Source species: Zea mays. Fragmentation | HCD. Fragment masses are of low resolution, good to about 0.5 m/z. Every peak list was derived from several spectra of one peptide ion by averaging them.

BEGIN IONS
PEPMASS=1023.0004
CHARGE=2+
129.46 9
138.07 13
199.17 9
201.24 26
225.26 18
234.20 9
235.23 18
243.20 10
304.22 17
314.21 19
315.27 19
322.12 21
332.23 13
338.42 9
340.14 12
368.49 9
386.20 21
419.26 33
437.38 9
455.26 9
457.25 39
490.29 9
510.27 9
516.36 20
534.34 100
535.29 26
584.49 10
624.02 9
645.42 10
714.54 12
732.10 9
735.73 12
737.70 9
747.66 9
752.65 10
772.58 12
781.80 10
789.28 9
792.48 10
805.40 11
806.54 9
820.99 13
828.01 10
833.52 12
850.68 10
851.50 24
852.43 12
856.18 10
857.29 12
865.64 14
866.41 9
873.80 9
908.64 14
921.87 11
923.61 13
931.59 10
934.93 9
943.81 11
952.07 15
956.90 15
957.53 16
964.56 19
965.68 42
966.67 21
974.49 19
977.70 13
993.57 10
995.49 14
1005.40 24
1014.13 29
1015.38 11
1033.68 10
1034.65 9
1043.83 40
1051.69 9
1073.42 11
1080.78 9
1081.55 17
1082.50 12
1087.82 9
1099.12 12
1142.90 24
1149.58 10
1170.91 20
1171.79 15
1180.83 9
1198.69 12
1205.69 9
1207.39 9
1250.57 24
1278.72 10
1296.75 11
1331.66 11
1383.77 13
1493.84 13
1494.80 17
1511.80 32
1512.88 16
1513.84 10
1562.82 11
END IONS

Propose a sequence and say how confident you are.
SLLLGDDHLSSSASQPPHSP, probability 99%

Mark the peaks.
201.24 (b_2), 314.21 (b_3), 340.14 (y_3), 419.26 (y_4-H2O), 437.38 (y_4), 516.36 (y_5-H2O), 534.34 (y_5), 535.29 (y_5 13C), 714.54 (b_7), 833.52 (b_8-H2O), 851.50 (b_8), 852.43 (b_8 13C), 964.56 (b_9), 965.68 (b_19²⁺), 1014.13 (precursor-H2O²⁺), 1033.68 (b_10-H2O), 1051.69 (b_10), 1081.55 (y_11), 1082.50 (y_11 13C), 1278.72 (b_13-H2O), 1296.75 (b_13), 1331.66 (y_13), 1383.77 (b_14), 1493.84 (b_15-H2O), 1494.80 (b_15-NH3), 1511.80 (b_15), 1512.88 (b_15 13C)